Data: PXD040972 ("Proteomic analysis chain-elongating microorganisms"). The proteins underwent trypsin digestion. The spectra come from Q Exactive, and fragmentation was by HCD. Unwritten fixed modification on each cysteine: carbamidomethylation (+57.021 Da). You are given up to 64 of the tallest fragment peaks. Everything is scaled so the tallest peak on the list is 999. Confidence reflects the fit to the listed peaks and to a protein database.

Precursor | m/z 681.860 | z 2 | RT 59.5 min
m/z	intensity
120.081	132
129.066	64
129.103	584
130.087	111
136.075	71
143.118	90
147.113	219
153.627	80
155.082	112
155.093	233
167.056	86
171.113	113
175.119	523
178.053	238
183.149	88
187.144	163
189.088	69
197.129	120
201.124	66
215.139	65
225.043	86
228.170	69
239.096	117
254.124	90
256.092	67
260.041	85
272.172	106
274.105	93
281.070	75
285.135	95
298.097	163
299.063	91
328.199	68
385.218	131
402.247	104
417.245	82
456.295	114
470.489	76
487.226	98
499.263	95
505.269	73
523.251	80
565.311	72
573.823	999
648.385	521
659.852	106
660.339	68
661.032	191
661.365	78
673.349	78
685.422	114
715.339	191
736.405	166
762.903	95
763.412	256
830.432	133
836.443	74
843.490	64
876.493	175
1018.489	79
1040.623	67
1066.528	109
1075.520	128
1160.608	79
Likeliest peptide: TDNRIDFVGGIR
Est. probability: 0.99
Elemental formula: C58H95N19O19; Theoretical neutral mass: 1361.7052 Da; Share of listed intensity explained: 41%; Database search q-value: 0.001; Precursor neutral mass: 1361.705 Da; Order not fixed by the main ion series: T1-D2, N3-R4, F7-V8
Interpreted peaks: F immonium = 120.081, y1 = 175.119, a2 = 189.088, y3-NH3 = 328.199, y4-NH3 = 385.218, y4 = 402.247, b4 = 487.226, internal DNRI = 499.263, y10-NH3(2+) = 565.311, y10(2+) = 573.823, y6 = 648.385, prec-NH3(2+) = 673.349, b6 = 715.339, y7 = 763.412, y8 = 876.493, b9 = 1018.489, b10 = 1075.520